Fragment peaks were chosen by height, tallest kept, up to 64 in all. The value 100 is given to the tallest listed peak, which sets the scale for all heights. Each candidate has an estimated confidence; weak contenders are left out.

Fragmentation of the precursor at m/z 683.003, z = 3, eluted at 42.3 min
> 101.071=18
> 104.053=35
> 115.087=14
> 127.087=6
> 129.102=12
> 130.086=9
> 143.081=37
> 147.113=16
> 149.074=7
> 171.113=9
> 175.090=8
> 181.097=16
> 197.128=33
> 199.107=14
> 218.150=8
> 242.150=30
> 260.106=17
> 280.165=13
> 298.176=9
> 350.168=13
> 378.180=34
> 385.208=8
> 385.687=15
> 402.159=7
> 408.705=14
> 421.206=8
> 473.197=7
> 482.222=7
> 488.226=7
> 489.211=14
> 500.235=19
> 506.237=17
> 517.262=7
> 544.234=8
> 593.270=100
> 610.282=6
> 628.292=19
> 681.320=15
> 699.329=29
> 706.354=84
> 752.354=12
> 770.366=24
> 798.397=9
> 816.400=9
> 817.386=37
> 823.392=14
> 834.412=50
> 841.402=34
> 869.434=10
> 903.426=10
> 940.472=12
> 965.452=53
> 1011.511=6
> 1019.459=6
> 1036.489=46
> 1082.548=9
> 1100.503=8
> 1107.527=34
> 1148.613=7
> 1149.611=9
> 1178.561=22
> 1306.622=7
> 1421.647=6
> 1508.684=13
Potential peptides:
1) AAVPTVSDQAAAMQLSQC(cam)AK (confidence 99%)
PTMs: carbamidomethylation on C18
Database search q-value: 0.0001
From protein: Talin-2 (TLN2, Q9Y4G6)
Observed mass: 2045.987 Da
Residues the ladder does not order: P4-V6
Marked peaks:
> 101.071=18 "immonium Q"
> 104.053=35 "immonium M"
> 115.087=14 "a2"
> 127.087=6 "n/a"
> 129.102=12 "y1-18"
> 130.086=9 "y1-17"
> 143.081=37 "b2"
> 147.113=16 "y1"
> 149.074=7 "n/a"
> 171.113=9 "AV internal"
> 175.090=8 "n/a"
> 181.097=16 "PT-18 internal"
> 197.128=33 "VP internal"
> 199.107=14 "PT internal"
> 218.150=8 "y2"
> 242.150=30 "b3"
> 260.106=17 "MQ internal"
> 280.165=13 "VPT-18 internal"
> 298.176=9 "VPT internal"
> 350.168=13 "n/a"
> 378.180=34 "y3"
> 385.208=8 "PTVS internal"
> 385.687=15 "n/a"
> 402.159=7 "SDQA internal"
> 408.705=14 "y7-18^2"
> 421.206=8 "n/a"
> 473.197=7 "n/a"
> 482.222=7 "n/a"
> 488.226=7 "y4-18"
> 489.211=14 "y4-17"
> 500.235=19 "PTVSD internal"
> 506.237=17 "y4"
> 517.262=7 "n/a"
> 544.234=8 "n/a"
> 593.270=100 "y5"
> 610.282=6 "n/a"
> 628.292=19 "PTVSDQ internal"
> 681.320=15 "n/a"
> 699.329=29 "n/a"
> 706.354=84 "y6"
> 752.354=12 "n/a"
> 770.366=24 "n/a"
> 798.397=9 "n/a"
> 816.400=9 "y7-18"
> 817.386=37 "y7-17"
> 823.392=14 "n/a"
> 834.412=50 "y7"
> 841.402=34 "n/a"
> 869.434=10 "b9"
> 903.426=10 "y17^2"
> 940.472=12 "b10"
> 965.452=53 "y8"
> 1011.511=6 "b11"
> 1019.459=6 "y9-17"
> 1036.489=46 "y9"
> 1082.548=9 "b12"
> 1100.503=8 "n/a"
> 1107.527=34 "y10"
> 1148.613=7 "n/a"
> 1149.611=9 "n/a"
> 1178.561=22 "y11"
> 1306.622=7 "y12"
> 1421.647=6 "y13"
> 1508.684=13 "y14"

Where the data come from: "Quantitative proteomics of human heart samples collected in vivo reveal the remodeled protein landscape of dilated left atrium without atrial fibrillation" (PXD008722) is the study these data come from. Sample source (organism): Homo sapiens. The sample: material: right atrium biopsy; clinical group: mitral valve regurgitation; fraction: 3. Enzyme used for proteolysis: trypsin. The instrument was Q Exactive, and the fragmentation method was HCD.